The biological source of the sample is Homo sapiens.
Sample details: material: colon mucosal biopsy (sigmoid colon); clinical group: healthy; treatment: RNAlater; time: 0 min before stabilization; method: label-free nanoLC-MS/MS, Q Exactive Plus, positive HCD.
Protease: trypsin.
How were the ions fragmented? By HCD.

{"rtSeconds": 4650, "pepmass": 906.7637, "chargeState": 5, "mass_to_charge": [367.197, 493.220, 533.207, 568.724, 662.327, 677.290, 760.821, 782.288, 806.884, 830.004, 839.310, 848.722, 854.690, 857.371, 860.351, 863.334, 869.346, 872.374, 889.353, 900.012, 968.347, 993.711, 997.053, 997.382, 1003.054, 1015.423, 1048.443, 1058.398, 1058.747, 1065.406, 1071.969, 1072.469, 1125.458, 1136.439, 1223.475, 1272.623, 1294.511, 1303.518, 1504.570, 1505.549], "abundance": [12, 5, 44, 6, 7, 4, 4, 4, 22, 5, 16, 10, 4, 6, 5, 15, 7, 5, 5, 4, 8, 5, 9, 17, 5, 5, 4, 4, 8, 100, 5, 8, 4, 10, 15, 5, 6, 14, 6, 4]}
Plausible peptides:
1. (carb)-PDFC(cam)PFQC(cam)PAHSHYELC(cam)GDSC(cam)PGSC(cam)PSLSAPEGC(cam)ESAC(cam)R (90%)
Elemental formula: C184H269N55O66S7
Share of listed intensity explained: 56%
Observed mass: 4528.782 Da
Ions assigned: 493.220 is y4; 782.288 is y6; 839.310 is y7; 968.347 is y8; 1065.406 is y9; 533.207 is y9 2+; 1136.439 is y10; 568.724 is y10 2+; 1223.475 is y11; 760.821 is y14 2+; 1015.423 is b16 2+; 677.290 is b16 3+; 1505.549 is b25 2+; 1303.518 is b34 3+